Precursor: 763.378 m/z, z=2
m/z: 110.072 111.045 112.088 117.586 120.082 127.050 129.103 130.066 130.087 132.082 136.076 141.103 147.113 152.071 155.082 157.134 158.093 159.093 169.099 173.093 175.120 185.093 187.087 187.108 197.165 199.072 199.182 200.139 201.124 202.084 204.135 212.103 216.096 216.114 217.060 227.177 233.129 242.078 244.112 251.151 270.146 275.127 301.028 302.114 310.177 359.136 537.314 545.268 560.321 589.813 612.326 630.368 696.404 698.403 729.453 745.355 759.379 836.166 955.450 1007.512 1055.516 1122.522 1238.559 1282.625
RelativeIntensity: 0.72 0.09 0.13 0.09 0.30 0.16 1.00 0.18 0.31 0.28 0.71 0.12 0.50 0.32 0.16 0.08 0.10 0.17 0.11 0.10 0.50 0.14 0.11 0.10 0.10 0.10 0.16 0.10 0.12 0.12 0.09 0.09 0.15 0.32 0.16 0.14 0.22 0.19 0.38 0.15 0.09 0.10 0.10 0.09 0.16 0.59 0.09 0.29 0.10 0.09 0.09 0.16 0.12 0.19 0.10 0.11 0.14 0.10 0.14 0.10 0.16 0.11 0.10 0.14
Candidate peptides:
  GWDVIEEHHLYK | confident, 99%
Molecular formula: C71H100N18O20
Bond coverage: 5 of 11
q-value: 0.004
Protein match: Putative pterin-4-alpha-carbinolamine dehydratase (PhhB, Q1PZ43)
Neutral mass: 1524.741 Da
Residues whose order the peaks leave open: G1-W2, V4-H8, H9-L10
Assignments:
ion	m/z
Imm-H	110.072
y1-H2O	129.103
y1-NH3	130.087
Imm-Y	136.076
y1	147.113
Imm-W	159.093
a2	216.114
b2	244.112
y2	310.177
b3	359.136
y4	560.321

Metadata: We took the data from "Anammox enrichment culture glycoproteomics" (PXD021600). Species in the dataset: Candidatus Kuenenia stuttgartensis and Candidatus Brocadia sapporoensis. Sample details: material: enrichment culture biomass. The enzyme used for digestion was trypsin. Fragmentation by HCD; spectra measured on Q Exactive.